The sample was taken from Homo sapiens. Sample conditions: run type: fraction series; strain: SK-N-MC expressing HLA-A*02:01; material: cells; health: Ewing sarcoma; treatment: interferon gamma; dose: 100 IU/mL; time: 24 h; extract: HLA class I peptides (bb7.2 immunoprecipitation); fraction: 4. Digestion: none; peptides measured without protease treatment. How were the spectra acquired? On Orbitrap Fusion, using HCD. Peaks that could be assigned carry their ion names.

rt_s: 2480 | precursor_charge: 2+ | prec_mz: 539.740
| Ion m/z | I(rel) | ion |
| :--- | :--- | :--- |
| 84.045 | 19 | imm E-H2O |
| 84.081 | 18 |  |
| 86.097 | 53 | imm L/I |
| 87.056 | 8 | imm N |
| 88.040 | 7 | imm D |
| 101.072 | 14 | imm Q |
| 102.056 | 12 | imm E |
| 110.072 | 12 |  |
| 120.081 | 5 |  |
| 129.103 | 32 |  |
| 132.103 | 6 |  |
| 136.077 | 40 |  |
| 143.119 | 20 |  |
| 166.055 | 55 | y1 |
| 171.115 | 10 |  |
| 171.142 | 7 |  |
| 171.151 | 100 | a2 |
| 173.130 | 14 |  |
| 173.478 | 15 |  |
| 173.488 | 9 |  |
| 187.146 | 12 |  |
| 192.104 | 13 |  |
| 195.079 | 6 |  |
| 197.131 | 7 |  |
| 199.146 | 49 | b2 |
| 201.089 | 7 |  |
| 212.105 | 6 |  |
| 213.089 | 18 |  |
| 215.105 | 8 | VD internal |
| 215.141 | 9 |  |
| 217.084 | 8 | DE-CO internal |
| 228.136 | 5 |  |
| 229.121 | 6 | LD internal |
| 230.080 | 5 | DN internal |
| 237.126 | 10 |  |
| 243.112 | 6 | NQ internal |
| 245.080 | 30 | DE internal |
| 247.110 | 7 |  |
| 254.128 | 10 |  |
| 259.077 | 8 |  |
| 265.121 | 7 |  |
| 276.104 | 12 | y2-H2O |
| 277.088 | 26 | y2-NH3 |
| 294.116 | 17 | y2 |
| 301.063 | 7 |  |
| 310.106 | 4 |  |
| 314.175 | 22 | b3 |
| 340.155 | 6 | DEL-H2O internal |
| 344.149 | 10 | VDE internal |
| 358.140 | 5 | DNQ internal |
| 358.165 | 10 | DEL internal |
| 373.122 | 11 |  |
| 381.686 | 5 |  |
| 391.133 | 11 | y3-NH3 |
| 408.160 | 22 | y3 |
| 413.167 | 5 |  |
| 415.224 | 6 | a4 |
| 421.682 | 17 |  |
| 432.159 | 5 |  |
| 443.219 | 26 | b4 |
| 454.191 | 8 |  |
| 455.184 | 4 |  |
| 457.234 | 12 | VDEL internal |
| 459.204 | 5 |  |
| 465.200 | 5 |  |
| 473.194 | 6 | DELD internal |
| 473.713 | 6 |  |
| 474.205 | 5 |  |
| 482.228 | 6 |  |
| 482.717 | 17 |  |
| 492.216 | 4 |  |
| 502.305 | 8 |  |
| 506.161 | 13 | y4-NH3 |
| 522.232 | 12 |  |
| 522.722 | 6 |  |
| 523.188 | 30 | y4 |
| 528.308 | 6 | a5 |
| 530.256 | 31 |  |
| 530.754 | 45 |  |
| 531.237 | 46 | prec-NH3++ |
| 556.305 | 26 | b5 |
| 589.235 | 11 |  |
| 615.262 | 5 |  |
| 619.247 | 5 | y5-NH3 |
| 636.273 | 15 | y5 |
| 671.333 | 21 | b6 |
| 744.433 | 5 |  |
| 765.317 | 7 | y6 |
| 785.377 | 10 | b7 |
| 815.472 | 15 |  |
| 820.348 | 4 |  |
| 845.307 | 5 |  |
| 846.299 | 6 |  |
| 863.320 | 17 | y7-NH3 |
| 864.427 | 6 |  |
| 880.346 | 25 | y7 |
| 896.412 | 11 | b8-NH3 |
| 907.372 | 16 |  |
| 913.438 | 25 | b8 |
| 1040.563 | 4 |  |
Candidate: VVDELDNQM[Oxidation], very strong
Chemical formula: C43H71N11O19S | Calculated monoisotopic mass: 1077.4648 Da | Intensity explained: 58% | Backbone bonds with an ion: 7 of 8 | From protein: Adenylate kinase isoenzyme 6 (AK6, Q9Y3D8) | Taxon: Homo sapiens | Neutral mass: 1077.465 Da